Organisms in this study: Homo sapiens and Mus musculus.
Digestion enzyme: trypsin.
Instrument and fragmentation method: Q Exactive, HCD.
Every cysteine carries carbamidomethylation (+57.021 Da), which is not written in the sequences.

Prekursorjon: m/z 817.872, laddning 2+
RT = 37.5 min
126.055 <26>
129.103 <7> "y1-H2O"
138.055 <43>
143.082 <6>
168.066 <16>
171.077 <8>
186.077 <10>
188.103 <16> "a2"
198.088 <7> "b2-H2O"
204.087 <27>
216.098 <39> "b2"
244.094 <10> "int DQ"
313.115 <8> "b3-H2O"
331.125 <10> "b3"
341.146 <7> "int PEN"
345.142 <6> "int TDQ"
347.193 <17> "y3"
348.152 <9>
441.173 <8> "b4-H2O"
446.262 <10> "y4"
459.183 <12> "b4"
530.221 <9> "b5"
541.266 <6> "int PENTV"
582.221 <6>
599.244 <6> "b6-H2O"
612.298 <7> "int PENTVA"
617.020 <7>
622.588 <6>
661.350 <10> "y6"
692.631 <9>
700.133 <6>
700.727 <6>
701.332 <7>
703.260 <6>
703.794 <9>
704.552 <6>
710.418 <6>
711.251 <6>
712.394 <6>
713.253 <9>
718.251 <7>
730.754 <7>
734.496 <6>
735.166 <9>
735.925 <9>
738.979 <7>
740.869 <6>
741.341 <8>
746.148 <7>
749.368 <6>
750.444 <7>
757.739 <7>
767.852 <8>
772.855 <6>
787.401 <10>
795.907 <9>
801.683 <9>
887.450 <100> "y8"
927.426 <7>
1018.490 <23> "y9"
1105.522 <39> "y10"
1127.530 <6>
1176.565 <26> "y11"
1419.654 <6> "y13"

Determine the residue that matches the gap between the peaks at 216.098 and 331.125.
The peaks are 115.027 apart, matching aspartate (D) with residue mass 115.027.

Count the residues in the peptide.
Residues: 15.

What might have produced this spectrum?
{"NTDQASMPENTVAQ[+0.9840]K": 0.98}

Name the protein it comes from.
Myosin-10 (MYH10, P35580, Homo sapiens), residues 366 to 380 (other genes whose proteins hold it: 1).

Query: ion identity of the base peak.
Ion: y8. m/z: 887.450. Corresponds to the last 8 residues (PENTVAQK), charge 1+.